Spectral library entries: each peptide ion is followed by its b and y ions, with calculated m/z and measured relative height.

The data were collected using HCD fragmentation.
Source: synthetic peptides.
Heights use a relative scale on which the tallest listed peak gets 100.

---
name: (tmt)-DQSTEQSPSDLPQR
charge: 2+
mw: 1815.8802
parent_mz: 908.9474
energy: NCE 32
mz: [175.119,345.197,400.230,473.256,513.314,560.288,661.335,790.378,812.426,899.458,918.437,1005.469,1027.517,1156.559,1257.607,1304.580,1344.639,1417.664,1472.698]
intensity: [12,21,18,9,100,6,6,15,12,9,12,15,6,3,3,35,6,9,6]
ann: ["y1+","b1+","y3+","b2+","y4+","b3+","b4+","b5+","y7+","y8+","b6+","b7+","y9+","y10+","y11+","b10+","y12+","b11+","y13+"]

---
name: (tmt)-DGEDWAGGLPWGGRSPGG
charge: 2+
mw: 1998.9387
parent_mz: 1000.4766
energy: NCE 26
mz: [230.114,317.146,345.197,530.268,531.261,549.278,587.290,646.288,773.369,832.367,842.407,870.422,885.924,903.405,960.426,962.961,983.506,1017.448,1040.527,1097.549,1130.532,1168.586,1354.665,1413.664,1469.692,1470.685,1655.756]
intensity: [5,5,36,5,14,4,13,100,3,9,24,46,32,18,6,6,5,10,4,12,35,8,44,5,6,5,9]
ann: ["y3+","y4+","b1+","y6+","b3+","y12++","y7+","b4+","y8+","b5+","b14++","y9+","b15++","b6+","b7+","b17++","y10+","b8+","y11+","y12+","b9+","y13+","y14+","b11+","y15+","b12+","y17+"]

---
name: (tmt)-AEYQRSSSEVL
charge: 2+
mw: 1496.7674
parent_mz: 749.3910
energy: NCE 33
mz: [132.102,231.170,301.207,430.250,439.240,482.756,526.272,569.788,593.313,621.309,634.309,683.844,721.372,777.410,905.469,1068.532,1138.569,1197.575,1267.612]
intensity: [3,11,14,21,12,5,6,6,7,3,100,58,11,3,3,10,1,7,3]
ann: ["y1+","y2+","b1+","b2+","b5++","b6++","b7++","b8++","b3+","y6+","b9++","b10++","b4+","y7+","y8+","y9+","b8+","y10+","b9+"]

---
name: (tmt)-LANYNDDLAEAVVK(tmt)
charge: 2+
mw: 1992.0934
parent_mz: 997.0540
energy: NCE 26
mz: [343.254,376.276,414.291,475.344,528.334,574.413,645.450,691.398,774.492,805.441,825.930,845.529,920.468,958.613,1035.495,1073.640,1148.578,1188.667,1219.616,1302.710,1348.658,1419.695,1465.774,1518.764,1579.817,1617.832,1650.854]
intensity: [46,100,36,60,25,24,35,19,17,10,1,18,44,41,42,29,12,6,9,9,13,10,5,13,7,14,9]
ann: ["b1+","y1+","b2+","y2+","b3+","y3+","y4+","b4+","y5+","b5+","y13++","y6+","b6+","y7+","b7+","y8+","b8+","y9+","b9+","y10+","b10+","b11+","y11+","b12+","y12+","b13+","y13+"]

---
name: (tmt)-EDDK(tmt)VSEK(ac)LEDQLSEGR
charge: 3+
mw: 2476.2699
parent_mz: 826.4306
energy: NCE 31
mz: [232.140,448.215,473.766,474.240,523.300,589.267,631.337,689.358,716.390,772.932,837.454,894.967,933.427,945.013,958.996,1002.526,1046.511,1123.576,1152.086,1216.617,1432.691]
intensity: [43,14,15,27,29,45,32,85,55,41,49,100,22,69,36,37,21,14,25,17,19]
ann: ["y2+","y4+","b4++","b2+","b5++","b3+","b7++","y6+","b8++","b9++","b10++","b11++","y8+","y14++","b12++","y15++","y9+","b15++","b16++","y10+","y12+"]

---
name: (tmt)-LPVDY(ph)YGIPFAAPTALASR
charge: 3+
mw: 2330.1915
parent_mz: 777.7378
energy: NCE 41
mz: [175.119,262.151,333.188,343.254,358.208,429.246,440.307,446.272,517.309,539.375,618.357,654.402,715.410,786.447,857.484,897.432,1004.552,1060.495,1101.605,1117.517,1230.601]
intensity: [23,4,8,98,4,5,6,6,9,26,10,83,100,39,66,42,28,18,66,50,10]
ann: ["y1+","y2+","y3+","b1+","y7++","y9++","b2+","y4+","y5+","b3+","y6+","b4+","y7+","y8+","y9+","b5+","y10+","b6+","y11+","b7+","b8+"]

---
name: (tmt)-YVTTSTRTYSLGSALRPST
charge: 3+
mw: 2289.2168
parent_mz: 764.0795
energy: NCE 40
mz: [120.066,207.098,304.150,393.234,492.302,519.793,573.336,593.350,644.373,651.848,694.397,695.364,780.417,781.429,788.426,823.933,849.444,859.452,882.477,901.510,915.994,949.503,988.542,1151.605,1252.653]
intensity: [12,15,64,100,72,23,13,55,12,8,42,36,44,43,73,58,17,36,25,36,31,29,65,40,34]
ann: ["y1+","y2+","y3+","b1+","b2+","b7++","y5+","b3+","y6+","b9++","b4+","b10++","b12++","b5+","y8+","b13++","y16++","b14++","b6+","y9+","b15++","y18++","y10+","y11+","y12+"]